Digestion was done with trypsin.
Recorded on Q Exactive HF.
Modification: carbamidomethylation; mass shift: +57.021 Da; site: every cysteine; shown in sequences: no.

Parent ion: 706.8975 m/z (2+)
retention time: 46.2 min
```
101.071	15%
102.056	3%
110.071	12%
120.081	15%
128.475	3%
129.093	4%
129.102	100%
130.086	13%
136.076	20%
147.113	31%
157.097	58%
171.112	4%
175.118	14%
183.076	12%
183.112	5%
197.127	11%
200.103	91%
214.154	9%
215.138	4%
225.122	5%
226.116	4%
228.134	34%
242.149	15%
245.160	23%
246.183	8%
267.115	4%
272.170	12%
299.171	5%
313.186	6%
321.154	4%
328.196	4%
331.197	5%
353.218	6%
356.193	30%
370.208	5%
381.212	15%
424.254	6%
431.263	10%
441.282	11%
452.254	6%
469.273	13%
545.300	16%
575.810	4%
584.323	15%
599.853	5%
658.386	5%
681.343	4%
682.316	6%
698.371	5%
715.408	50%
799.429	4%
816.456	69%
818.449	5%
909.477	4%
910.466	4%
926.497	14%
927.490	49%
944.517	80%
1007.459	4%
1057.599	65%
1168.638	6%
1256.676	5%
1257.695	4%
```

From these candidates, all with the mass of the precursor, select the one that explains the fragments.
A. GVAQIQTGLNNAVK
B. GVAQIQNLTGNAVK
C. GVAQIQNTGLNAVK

A; GVAQIQTGLNNAVK. Matched b and y ion counts: 13 for A, 11 for B and 11 for C.

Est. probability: 0.99
Peak identities:
129.10	a2
200.10	internal-AQ
944.52	y9
816.46	y8
1057.60	y10
157.10	b2
715.41	y7
927.49	y9-NH3
228.13	b3
147.11	y1
356.19	b4
545.30	y5
101.07	imm. Q
584.32	y11-H2O^2
242.15	internal-QI
926.50	y9-H2O
130.09	y1-NH3
469.27	b5
441.28	a5
431.26	y4
214.15	internal-QI-CO
246.18	y2
452.25	b5-NH3
1168.64	y11-NH3
313.19	internal-AQI
370.21	internal-QIQ
658.39	y6
299.17	internal-VAQ
799.43	y8-NH3
328.20	a4
171.11	internal-VA